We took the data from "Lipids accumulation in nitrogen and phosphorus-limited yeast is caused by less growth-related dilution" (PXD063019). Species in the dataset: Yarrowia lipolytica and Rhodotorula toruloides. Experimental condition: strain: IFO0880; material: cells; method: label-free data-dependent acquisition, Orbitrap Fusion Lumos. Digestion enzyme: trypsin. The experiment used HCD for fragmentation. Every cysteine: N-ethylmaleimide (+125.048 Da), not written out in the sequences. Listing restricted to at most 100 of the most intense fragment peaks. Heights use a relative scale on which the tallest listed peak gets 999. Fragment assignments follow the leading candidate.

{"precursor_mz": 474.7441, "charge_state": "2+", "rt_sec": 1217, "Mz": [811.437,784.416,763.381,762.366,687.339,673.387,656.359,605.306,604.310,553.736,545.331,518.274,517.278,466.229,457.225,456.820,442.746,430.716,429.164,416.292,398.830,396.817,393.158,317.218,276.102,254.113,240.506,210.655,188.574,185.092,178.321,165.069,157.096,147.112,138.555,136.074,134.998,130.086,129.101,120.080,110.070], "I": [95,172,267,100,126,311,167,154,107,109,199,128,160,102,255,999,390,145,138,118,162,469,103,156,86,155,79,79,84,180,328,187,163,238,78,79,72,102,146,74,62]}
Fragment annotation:
  147.112 y1 +K
  317.218 y3 +GI
  416.292 y4 +V
  545.331 y5 +E
  673.387 y6 +Q
  276.102 b2 +M[+15.9949]Q
  129.101 y1-18
  130.086 y1-17
  656.359 y6-17
  784.416 y7-17
  442.746 parent-64^2+
  466.229 parent-17^2+
Putative peptide: M[+15.9949]QQEVGIK [secure, 99%]
Modified residues: oxidation on M1 | Formula: C39H69N11O14S | Mass error: -1.0 ppm | Explained intensity: 30% | Cleavages seen: 5 of 7 | Measured neutral mass: 947.474 Da | Order not fixed by the main ion series: M1-Q2, G6-I7